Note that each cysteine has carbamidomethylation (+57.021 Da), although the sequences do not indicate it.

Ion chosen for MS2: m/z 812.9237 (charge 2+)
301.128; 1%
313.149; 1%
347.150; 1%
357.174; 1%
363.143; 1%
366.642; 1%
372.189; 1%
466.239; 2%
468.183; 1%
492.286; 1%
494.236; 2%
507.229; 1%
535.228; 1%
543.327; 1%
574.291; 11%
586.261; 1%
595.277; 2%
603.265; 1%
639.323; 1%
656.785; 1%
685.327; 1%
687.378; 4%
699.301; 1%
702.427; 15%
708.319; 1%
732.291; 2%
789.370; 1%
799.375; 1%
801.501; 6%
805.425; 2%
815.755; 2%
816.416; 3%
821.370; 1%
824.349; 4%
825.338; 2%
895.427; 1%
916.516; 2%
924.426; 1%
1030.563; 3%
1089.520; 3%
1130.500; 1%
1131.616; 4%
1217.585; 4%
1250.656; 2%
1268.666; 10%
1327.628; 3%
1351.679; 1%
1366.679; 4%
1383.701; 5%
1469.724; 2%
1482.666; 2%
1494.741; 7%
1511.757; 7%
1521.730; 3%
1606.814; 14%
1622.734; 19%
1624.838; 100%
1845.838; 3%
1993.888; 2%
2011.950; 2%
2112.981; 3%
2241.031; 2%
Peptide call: IQDHTNDVPLFLGR
Est. probability: 0.99
PTMs: none | Precursor error: -2.5 ppm | Share of listed intensity explained: 61% | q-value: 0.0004 | Organism: Mus musculus | Observed mass: 1623.833 Da
Fragment ions: y(4) at 492.286; y(6) +PL at 702.427; y(7) +V at 801.501; y(8) +D at 916.516; y(9) +N at 1030.563; y(10) +T at 1131.616; y(11) +H at 1268.666; y(12) +D at 1383.701; y(13) +Q at 1511.757; b(3) +IQD at 357.174; b(4) +H at 494.236; b(5) +T at 595.277; b(7) +ND at 824.349; y(11)-H2O at 1250.656; y(12)-NH3 at 1366.679; y(13)-NH3 at 1494.741; a(4) at 466.239; prec at 1624.838; int. DHTN at 468.183

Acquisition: The sample analysed here came from Mus musculus. Sample details: material: sperm from caudal epididymis; time: 8 weeks old; multiplexed genotypes: Tmem232 knockout and wild type. Protease used: trypsin. Acquisition was done on timsTOF Pro. Multiply charged fragments may be listed at their singly charged m/z, since the data were charge-deconvoluted.